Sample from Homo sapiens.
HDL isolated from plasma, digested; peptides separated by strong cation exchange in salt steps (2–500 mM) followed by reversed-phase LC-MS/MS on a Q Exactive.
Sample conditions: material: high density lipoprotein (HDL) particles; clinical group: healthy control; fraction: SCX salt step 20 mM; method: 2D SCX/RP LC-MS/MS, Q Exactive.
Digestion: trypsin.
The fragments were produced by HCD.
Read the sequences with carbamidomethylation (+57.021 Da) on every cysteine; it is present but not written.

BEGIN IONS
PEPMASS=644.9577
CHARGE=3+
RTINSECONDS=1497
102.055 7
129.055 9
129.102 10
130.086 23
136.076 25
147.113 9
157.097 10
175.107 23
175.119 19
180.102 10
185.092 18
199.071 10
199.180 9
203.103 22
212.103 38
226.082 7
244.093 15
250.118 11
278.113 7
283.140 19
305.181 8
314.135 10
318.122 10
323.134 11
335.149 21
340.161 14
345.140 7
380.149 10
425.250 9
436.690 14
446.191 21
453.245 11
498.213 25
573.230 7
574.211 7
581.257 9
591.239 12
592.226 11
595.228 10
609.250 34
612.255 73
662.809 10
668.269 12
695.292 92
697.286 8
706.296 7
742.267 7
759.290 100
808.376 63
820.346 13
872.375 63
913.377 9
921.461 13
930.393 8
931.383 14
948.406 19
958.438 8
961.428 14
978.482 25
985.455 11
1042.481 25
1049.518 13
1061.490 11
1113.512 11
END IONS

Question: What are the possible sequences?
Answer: TTENYPNAGLIM(ox)NYCR
Confidence: 0.99
Other possibilities: none

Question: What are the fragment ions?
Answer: 102.055: imm. E, 136.076: imm. Y, 175.107: a2, 175.119: y1, 185.092: b2-H2O, 203.103: b2, 212.103: internal PN, 226.082: internal EN-H2O, 244.093: internal EN, 250.118: internal NY-CO, 278.113: internal NY, 283.140: internal PNA, 314.135: b3-H2O, 318.122: y2-NH3, 335.149: y2, 340.161: internal PNAG, 345.140: internal TEN, 380.149: y5++, 436.690: y6++, 446.191: b4, 453.245: internal PNAGL, 498.213: y3, 581.257: a5, 591.239: b5-H2O, 592.226: b5-NH3, 595.228: y4-NH3, 609.250: b5, 612.255: y4, 662.809: y11++, 695.292: y5-CH4SO, 742.267: y5-NH3, 759.290: y5, 808.376: y6-CH4SO, 820.346: b7, 872.375: y6, 921.461: y7-CH4SO, 930.393: b9-H2O, 931.383: b9-NH3, 948.406: b9, 978.482: y8-CH4SO, 985.455: y7, 1042.481: y8, 1049.518: y9-CH4SO, 1061.490: b10, 1113.512: y9

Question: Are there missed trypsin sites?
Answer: It has none.